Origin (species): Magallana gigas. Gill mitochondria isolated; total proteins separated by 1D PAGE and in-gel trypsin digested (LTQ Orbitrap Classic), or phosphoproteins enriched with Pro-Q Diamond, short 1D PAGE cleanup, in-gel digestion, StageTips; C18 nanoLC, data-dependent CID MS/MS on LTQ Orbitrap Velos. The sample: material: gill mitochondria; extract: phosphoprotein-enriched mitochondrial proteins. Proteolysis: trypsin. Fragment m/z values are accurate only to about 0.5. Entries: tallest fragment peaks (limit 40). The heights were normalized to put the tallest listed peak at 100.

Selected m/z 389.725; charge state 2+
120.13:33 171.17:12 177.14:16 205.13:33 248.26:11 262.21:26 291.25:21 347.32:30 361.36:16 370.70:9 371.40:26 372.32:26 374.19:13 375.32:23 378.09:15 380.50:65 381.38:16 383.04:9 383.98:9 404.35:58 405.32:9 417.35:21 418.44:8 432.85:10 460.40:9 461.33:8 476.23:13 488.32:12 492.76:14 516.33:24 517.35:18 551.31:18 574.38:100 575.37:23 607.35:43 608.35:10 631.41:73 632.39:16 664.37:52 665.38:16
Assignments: 291.25: y3, 404.35: y4, 517.35: y5, 574.38: y6, 631.41: y7, 205.13: b2, 262.21: b3, 375.32: b4, 488.32: b5, 177.14: a2, 380.50: p-H2O 2+, 405.32: y4 M+1
Suggested sequence: FGGILSGK, confident, 99%
PTMs: none
Explained intensity: 47%
Bonds covered: 5 of 7
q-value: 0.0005
Organism: Magallana gigas
Order not shown by the fragments: S6-K8